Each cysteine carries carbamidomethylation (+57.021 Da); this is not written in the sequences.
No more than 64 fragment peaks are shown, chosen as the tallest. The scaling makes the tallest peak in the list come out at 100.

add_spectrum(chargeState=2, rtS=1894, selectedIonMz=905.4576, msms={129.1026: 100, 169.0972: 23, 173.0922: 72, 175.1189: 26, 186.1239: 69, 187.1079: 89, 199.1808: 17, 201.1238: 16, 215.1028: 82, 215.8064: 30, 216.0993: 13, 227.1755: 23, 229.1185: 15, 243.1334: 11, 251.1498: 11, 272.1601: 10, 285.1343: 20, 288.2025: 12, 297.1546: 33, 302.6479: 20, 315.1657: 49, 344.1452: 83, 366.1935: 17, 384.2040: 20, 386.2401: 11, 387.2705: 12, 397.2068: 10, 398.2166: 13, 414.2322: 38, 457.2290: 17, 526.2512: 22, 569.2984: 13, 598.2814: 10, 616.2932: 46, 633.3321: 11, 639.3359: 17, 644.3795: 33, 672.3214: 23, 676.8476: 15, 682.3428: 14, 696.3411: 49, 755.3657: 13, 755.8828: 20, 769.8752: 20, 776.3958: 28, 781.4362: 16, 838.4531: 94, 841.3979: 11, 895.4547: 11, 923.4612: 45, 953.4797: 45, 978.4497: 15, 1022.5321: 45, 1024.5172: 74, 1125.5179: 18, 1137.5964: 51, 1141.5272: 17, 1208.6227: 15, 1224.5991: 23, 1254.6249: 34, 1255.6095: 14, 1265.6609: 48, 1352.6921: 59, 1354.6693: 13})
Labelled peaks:
173.0922 y2
272.1601 y3
186.1239 b2
315.1657 b3
414.2322 b4
616.2932 b6
1141.5272 b11
1254.6249 b12
696.3411 b13^2
769.8752 b14^2
169.0972 b2-NH3
297.1546 b3-H2O
397.2068 b4-NH3
598.2814 b6-H2O
386.2401 a4
384.2040 int(HFV)
398.2166 int(IHF)
526.2512 int(PAVEE)
639.3359 int(PAVEEI)
Peptide: GKEVSDPAVEEIHFVPG (firm)
Modifications: none
Calculated mass: 1808.8945 Da
Mass error: +3.4 ppm
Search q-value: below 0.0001
Protein match: Inorganic pyrophosphatase (EmuJ_000487400, A0A068Y611)
Neutral mass: 1808.901 Da
Order taken from the database: G1-K2, S5-D6, P7-E11, P16-G17
Probably mixed in: DVELSGALADGHGAEVLR/2 at m/z 904.96, with y1 175.1189, b2 215.1028, y2 288.2025, b3 344.1452, y3 387.2705, b4 457.2290, b7 672.3214, y8 838.4531, y9 953.4797, y10 1024.5172, y11 1137.5964, y13 1265.6609, y14 1352.6921

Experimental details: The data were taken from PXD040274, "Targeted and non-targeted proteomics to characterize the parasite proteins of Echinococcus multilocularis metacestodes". Derived from Echinococcus multilocularis. Conditions of this sample: material: metacestode vesicle tissue; method: nanoLC C18, Q Exactive, data-dependent label-free. Protein cleavage by trypsin. Spectra were acquired by HCD fragmentation.